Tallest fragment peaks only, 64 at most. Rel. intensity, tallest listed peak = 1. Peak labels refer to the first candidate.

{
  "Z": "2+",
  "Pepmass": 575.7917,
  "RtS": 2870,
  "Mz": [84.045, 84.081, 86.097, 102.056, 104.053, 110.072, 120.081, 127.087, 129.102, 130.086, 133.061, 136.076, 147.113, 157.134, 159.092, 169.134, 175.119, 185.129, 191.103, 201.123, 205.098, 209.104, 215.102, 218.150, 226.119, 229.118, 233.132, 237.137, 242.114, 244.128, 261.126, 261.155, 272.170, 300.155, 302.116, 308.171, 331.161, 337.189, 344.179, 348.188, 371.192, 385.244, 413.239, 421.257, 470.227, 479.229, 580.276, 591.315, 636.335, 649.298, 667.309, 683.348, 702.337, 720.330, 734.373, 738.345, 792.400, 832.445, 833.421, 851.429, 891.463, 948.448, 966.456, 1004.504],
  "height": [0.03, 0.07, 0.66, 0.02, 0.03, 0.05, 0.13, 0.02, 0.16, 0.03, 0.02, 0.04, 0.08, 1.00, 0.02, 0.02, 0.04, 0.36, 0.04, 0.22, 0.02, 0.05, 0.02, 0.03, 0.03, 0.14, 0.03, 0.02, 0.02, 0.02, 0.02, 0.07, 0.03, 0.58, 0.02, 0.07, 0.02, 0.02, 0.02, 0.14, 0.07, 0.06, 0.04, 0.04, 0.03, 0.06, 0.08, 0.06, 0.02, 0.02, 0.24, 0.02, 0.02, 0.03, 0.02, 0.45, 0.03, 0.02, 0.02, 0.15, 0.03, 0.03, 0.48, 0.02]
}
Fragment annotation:
84.081 → imm. K-17
86.097 → imm. L/I
104.053 → imm. M
129.102 → y1-18
130.086 → y1-17
147.113 → y1
157.134 → a2
185.129 → b2
201.123 → int(ID-28)
229.118 → int(ID)
244.128 → y2-17
261.155 → y2
300.155 → b3
331.161 → y3-17
348.188 → y3
385.244 → a4
413.239 → b4
479.229 → y4
580.276 → y5
649.298 → y6-18
667.309 → y6
720.330 → y7-18
738.345 → y7
833.421 → y8-18
851.429 → y8
948.448 → y9-18
966.456 → y9
Peptide: AIDIASTMSNK [near certain, 99%]
PTMs: none; Mass error: -1.0 ppm; Explained intensity: 81%; Bonds covered: 9 of 10; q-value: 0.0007; Stretches of unproven order: A1-I2

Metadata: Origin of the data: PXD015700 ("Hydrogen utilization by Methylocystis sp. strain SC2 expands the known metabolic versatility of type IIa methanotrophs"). The sample derives from Methylocystis hydrogenophila. Experimental condition: strain: SC2; material: cells. Proteins were cut into peptides with trypsin. Data acquired on Q Exactive.